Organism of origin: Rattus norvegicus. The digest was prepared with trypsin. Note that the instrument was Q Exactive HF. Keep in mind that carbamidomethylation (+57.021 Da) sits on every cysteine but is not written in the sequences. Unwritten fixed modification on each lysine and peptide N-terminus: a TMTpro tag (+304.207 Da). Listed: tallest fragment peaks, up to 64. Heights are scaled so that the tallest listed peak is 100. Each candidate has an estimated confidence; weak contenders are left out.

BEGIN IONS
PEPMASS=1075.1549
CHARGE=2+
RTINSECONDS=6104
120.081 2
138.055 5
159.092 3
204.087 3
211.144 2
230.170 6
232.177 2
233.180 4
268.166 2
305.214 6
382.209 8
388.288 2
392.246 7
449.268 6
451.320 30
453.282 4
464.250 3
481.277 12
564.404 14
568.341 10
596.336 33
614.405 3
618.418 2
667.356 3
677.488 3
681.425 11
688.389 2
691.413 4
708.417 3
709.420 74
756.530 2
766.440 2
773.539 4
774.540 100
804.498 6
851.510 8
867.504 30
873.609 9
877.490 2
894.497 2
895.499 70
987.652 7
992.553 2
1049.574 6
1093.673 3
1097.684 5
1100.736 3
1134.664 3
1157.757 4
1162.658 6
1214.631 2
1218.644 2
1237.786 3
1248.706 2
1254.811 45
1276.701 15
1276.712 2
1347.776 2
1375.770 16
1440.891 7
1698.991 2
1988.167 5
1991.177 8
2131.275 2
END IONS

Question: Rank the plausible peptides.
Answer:
* SGFLWPGLNVPLIK | secure, 99%

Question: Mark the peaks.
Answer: 120.081 imm F, 159.092 imm W, 211.144 internal PL, 268.166 internal PGL, 305.214 cleaved tag, 382.209 internal PGLN, 392.246 b1, 449.268 b2, 451.320 y1, 481.277 internal PGLNV, 564.404 y2, 568.341 a3, 596.336 b3, 677.488 y3, 681.425 a4, 691.413 b4-18, 709.420 b4, 756.530 y4-18, 774.540 y4, 867.504 a5, 873.609 y5, 877.490 b5-18, 895.499 b5, 987.652 y6, 992.553 b6, 1049.574 b7, 1100.736 y7, 1134.664 a8, 1157.757 y8, 1162.658 b8, 1237.786 y9-17, 1248.706 a9, 1254.811 y9, 1276.701 b9, 1347.776 a10, 1375.770 b10, 1440.891 y10, 1698.991 b13

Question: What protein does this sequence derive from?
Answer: Small ribosomal subunit protein uS5m (Mrps5, D3ZYT2), residues 139 to 152.

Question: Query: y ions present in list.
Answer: y1, y2, y3, y4, y5, y6, y7, y8, y9 and y10.

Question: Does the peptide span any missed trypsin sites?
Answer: Zero missed sites.